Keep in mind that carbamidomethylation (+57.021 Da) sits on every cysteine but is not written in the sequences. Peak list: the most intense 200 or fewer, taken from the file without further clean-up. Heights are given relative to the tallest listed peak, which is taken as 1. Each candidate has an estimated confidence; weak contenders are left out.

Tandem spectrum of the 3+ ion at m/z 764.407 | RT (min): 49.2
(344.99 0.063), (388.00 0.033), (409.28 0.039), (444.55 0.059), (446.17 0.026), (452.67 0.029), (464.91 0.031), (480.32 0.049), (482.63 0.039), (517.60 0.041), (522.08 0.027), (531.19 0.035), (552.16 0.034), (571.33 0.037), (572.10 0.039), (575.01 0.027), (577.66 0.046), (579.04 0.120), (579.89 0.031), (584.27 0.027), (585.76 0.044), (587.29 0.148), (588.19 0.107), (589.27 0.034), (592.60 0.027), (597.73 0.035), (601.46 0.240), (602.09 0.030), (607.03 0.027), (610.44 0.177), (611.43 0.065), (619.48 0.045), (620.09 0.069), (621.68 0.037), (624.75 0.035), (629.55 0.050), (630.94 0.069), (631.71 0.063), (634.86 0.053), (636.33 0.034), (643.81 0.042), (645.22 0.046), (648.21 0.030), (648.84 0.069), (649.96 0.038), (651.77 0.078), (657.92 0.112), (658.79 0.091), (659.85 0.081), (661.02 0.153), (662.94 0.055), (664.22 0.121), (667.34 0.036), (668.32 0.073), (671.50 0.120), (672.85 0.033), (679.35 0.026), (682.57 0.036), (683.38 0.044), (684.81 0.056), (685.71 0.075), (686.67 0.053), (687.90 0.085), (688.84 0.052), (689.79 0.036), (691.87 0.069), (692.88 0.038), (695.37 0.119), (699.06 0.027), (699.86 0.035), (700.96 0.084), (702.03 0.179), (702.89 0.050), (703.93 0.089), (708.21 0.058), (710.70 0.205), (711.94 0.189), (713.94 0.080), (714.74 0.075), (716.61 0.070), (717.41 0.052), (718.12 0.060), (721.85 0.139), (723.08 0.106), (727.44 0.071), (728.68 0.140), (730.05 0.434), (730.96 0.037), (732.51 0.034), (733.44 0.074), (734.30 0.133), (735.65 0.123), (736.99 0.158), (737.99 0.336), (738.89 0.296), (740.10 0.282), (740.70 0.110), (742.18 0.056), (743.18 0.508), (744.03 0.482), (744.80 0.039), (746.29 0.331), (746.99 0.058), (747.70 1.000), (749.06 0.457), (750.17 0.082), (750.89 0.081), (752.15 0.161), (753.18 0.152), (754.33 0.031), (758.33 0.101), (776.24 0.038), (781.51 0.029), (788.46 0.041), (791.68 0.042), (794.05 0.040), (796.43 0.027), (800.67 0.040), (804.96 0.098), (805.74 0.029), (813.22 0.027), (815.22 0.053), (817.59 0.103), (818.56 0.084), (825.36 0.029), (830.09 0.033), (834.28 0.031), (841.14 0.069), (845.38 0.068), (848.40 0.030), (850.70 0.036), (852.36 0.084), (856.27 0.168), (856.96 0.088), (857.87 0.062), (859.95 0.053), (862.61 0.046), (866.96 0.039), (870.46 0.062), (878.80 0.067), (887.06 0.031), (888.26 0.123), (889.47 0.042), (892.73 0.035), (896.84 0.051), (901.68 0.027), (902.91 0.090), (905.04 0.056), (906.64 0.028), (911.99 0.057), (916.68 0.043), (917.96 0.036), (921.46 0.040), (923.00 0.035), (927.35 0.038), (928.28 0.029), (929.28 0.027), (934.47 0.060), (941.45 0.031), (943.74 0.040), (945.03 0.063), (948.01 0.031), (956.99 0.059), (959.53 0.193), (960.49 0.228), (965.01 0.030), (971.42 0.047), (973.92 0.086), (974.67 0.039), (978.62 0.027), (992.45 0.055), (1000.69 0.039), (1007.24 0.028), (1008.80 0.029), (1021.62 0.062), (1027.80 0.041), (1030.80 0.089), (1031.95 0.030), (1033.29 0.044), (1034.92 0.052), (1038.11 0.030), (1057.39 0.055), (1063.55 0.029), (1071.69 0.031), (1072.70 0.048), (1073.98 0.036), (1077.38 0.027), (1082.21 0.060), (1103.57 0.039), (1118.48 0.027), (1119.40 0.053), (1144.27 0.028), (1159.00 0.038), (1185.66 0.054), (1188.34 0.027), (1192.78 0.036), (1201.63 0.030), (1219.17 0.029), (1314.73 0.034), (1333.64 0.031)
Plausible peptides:
1. CALVSRGDSGDTLAATQSLLKK, 0.99
Mods: only the fixed ones
Matched intensity: 10%
Cleavages seen: 7 of 21
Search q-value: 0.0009
Peak assignments: 737.99 b15++ | 601.46 b12-H2O++ | 959.53 y9 | 610.44 b12++ | 587.29 y11++ | 657.92 b13-H2O++ | 817.59 y7 | 1030.80 y20++ | 973.92 y19++ | 852.36 b17++ | 1072.70 y10 | 1118.48 b11

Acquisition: Enzyme used for proteolysis: trypsin. Fragmentation type: CID. The fragment scans are low resolution (about ±0.5 m/z).